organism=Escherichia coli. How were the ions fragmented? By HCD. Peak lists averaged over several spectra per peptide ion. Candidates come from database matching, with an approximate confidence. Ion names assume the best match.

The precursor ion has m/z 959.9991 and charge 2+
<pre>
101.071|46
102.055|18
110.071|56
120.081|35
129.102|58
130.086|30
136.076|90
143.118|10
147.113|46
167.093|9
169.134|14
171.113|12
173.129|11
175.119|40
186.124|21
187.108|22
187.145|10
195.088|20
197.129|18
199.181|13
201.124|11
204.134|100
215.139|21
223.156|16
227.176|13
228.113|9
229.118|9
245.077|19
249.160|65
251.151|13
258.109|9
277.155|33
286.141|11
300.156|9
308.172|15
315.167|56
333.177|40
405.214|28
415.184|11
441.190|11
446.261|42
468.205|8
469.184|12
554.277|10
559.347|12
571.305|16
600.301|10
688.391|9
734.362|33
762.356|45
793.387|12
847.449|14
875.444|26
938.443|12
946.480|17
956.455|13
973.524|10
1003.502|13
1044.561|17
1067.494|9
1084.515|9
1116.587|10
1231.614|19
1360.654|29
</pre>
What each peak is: 147.113 (y1 +K); 204.134 (y2 +G); 333.177 (y3 +E); 446.261 (y4 +L); 559.347 (y5 +I); 688.391 (y6 +E); 973.524 (y9 +GID); 1044.561 (y10 +A); 277.155 (b2 +YL); 405.214 (b3 +Q); 762.356 (b6 +YGH); 875.444 (b7 +I); 946.480 (b8 +A); 1003.502 (b9 +G); 1116.587 (b10 +I); 1231.614 (b11 +D); 1360.654 (b12 +E); 129.102 (y1-H2O); 130.086 (y1-NH3); 186.124 (y2-H2O); 187.108 (y2-NH3); 315.167 (y3-H2O); 249.160 (a2); 734.362 (a6); 847.449 (a7); 143.118 (internal GI-CO); 167.093 (internal GH-CO); 171.113 (internal GI); 195.088 (internal GH); 199.181 (internal IL-CO); 201.124 (internal ID-CO); 223.156 (internal HI-CO); 227.176 (internal IL); 229.118 (internal ID); 245.077 (internal DE); 251.151 (internal HI); 286.141 (internal GID); 300.156 (internal LEG); 308.172 (internal GHI); 415.184 (internal GIDE); 101.071 (immonium Q); 102.055 (immonium E); 110.071 (immonium H); 136.076 (immonium Y)
Candidate peptides:
1. YLQYGHIAGIDEILEGK - secure
Mods: none
Elemental formula: C88H135N21O27
Share of listed intensity explained: 81%
Cleavages seen: 13 of 16
Protein match: Periplasmic oligopeptide-binding protein OppA (oppA, P23843)
Species: Escherichia coli